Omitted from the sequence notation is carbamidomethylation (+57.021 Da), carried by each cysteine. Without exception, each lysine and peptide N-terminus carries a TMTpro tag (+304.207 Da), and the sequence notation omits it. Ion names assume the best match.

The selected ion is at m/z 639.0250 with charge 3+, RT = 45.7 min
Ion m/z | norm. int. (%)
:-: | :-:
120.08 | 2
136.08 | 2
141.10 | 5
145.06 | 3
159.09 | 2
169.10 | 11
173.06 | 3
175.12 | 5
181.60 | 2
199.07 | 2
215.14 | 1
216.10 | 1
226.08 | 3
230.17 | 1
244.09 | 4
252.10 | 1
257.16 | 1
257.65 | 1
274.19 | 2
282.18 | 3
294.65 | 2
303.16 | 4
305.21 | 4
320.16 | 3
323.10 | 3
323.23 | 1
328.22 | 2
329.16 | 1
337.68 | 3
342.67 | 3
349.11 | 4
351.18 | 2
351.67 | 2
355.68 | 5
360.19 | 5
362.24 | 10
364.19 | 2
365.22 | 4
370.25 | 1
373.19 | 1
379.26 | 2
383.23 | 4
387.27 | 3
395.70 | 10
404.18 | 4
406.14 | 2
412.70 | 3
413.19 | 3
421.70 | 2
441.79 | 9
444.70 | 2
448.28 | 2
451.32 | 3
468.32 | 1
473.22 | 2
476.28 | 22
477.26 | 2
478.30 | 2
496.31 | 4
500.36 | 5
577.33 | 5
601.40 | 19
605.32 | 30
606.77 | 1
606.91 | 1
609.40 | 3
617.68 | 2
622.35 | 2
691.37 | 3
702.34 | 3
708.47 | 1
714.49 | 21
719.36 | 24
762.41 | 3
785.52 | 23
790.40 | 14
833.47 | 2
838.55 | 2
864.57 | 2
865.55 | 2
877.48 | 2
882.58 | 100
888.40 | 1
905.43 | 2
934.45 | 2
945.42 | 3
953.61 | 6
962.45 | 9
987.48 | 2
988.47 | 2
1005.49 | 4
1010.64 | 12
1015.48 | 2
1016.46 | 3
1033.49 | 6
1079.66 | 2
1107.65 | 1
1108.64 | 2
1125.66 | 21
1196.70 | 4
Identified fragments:
175.12	y1
274.19	y2
387.27	y3
500.36	y4
601.40	y5
714.49	y6
785.52	y7
882.58	y8
441.79	y8^2
953.61	y9
1010.64	y10
1125.66	y11
1196.70	y12
362.24	b1
476.28	b2
605.32	b3
719.36	b4
790.40	b5
905.43	b6
962.45	b7
1033.49	b8
257.16	y2-17
370.25	y3-17
864.57	y8-18
865.55	y8-17
1107.65	y11-18
1108.64	y11-17
702.34	b4-17
888.40	b6-17
945.42	b7-17
1015.48	b8-18
1016.46	b8-17
448.28	a2
577.33	a3
691.37	a4
762.41	a5
934.45	a7
1005.49	a8
141.10	AP-28 internal
145.06	N[Deamidated]G-28 internal
169.10	AP internal
173.06	N[Deamidated]G internal
215.14	IT internal
216.10	NE-28 internal
226.08	NE-18 internal
244.09	NE internal
282.18	PAI internal
328.22	ITL internal
383.23	PAIT internal
496.31	PAITL internal
609.40	PAITLL internal
305.21	cleaved tag
Candidates, best first:
  GNENAN[Deamidated]GAPAITLLVR - very strong
PTMs: deamidation on N6 | Calculated monoisotopic mass: 1914.0495 Da | Mass error: +1.9 ppm | Intensity explained: 80% | Backbone bonds with an ion: 15 of 15 | Precursor neutral mass: 1914.053 Da

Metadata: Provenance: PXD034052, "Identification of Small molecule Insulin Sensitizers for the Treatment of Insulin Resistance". The origin of the sample is Mus musculus. Experimental condition: multiplex: pooled TMTpro-16plex channels of mixed experimental conditions. Digestion protease: trypsin. Acquired on Orbitrap Eclipse with HCD.